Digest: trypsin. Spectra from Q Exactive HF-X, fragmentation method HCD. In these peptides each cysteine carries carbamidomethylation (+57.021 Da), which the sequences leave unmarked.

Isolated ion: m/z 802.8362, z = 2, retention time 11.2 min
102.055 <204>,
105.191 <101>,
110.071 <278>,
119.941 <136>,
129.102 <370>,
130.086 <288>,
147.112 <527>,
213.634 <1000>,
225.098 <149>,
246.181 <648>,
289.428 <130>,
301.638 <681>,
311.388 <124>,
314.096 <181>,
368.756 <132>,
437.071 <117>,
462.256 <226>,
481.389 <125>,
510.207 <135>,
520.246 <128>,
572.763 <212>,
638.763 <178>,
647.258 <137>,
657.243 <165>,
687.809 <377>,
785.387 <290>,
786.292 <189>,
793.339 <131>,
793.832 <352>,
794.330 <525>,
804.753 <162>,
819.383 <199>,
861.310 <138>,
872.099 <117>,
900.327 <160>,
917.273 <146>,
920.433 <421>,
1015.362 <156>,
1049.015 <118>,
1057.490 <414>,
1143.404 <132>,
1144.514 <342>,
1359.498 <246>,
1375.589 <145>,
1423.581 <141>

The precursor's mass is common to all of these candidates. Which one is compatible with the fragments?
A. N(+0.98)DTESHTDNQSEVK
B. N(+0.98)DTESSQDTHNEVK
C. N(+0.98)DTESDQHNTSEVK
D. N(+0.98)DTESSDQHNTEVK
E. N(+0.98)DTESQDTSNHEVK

A
Matched ions (b and y): 13 for A, 7 for B, 9 for C, 8 for D and 7 for E.

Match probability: 98%
Fragment assignments: 102.055 imm(E) | 110.071 imm(H) | 129.102 y1-18 | 130.086 y1-17 | 147.112 y1 | 225.098 internal SH | 246.181 y2 | 314.096 b3-18 | 462.256 y4 | 520.246 y9-18(2+) | 572.763 y10(2+) | 687.809 y12(2+) | 786.292 b7 | 793.832 p-18(2+) | 794.330 p-17(2+) | 819.383 y7 | 920.433 y8 | 1015.362 b9 | 1057.490 y9 | 1143.404 b10 | 1144.514 y10 | 1359.498 b12